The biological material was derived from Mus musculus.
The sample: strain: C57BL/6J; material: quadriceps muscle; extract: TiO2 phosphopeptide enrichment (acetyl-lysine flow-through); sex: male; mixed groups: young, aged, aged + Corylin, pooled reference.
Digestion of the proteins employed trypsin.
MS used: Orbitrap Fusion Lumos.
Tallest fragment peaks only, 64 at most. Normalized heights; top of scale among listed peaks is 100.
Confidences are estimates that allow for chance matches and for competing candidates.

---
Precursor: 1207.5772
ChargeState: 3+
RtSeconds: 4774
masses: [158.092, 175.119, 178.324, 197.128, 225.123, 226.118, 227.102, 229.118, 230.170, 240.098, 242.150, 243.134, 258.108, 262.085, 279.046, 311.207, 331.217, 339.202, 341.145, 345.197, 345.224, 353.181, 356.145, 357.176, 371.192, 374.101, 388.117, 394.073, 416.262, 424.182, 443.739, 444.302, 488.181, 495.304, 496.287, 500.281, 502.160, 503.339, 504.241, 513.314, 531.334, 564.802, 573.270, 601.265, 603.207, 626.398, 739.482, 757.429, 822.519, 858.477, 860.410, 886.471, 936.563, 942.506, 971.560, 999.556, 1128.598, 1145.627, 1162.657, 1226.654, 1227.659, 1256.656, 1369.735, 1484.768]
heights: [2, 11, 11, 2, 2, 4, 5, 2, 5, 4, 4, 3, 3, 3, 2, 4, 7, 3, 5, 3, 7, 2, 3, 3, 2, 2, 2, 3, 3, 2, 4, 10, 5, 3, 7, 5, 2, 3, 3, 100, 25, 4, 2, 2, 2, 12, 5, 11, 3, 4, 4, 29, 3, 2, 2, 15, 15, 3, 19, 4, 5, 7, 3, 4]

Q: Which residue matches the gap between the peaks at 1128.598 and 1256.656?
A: The residue mass of glutamine (Q) is 128.059, which matches the gap of 128.058.

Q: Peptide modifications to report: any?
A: Modified: yes (a TMT 6/10/11-plex tag on the N-terminus, methylthio (MMTS) blocking on C12, oxidation on M17 and oxidation on M22).

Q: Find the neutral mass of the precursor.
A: (m/z − 1.00728) × 3 = 3619.710 Da.

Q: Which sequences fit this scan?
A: (tmt)-TLSPEELEQLDC(mmts)ELQEM(ox)DPENM(ox)LLPAGLR
P(correct): 0.99

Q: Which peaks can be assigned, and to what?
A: [(158.092, "y1-17"), (175.119, "y1"), (225.123, "int EL-18"), (226.118, "int PAG"), (227.102, "int PE"), (229.118, "int LD"), (230.170, "cleaved tag"), (240.098, "int EQ-18"), (242.150, "int QL"), (243.134, "int EL"), (258.108, "int EQ"), (262.085, "int NM(ox)"), (279.046, "int C(mmts)E"), (331.217, "b1"), (339.202, "int LPAG"), (341.145, "int PEN"), (345.224, "y3"), (353.181, "int LEQ-18"), (356.145, "int PEE"), (357.176, "int QLD"), (371.192, "int LEQ"), (394.073, "int DC(mmts)E"), (416.262, "y4"), (444.302, "b2"), (488.181, "int PENM(ox)"), (496.287, "y5-17"), (503.339, "a3"), (513.314, "y5"), (531.334, "b3"), (601.265, "int PENM(ox)L"), (626.398, "y6"), (739.482, "y7"), (757.429, "b5"), (822.519, "y8-64"), (858.477, "a6"), (886.471, "b6"), (936.563, "y9-64"), (971.560, "a7"), (999.556, "b7"), (1128.598, "b8"), (1162.657, "y11-64"), (1226.654, "y11"), (1227.659, "y11 iso1"), (1256.656, "b9"), (1369.735, "b10"), (1484.768, "b11")]

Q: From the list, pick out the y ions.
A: y1, y3, y4, y5, y6, y7 and y11.

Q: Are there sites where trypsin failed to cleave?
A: None present.

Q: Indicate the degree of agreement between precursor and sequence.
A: The theoretical value, m/z 1207.5729, yields a relative error of +3.6 ppm.

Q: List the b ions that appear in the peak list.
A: b1, b2, b3, b5, b6, b7, b8, b9, b10 and b11.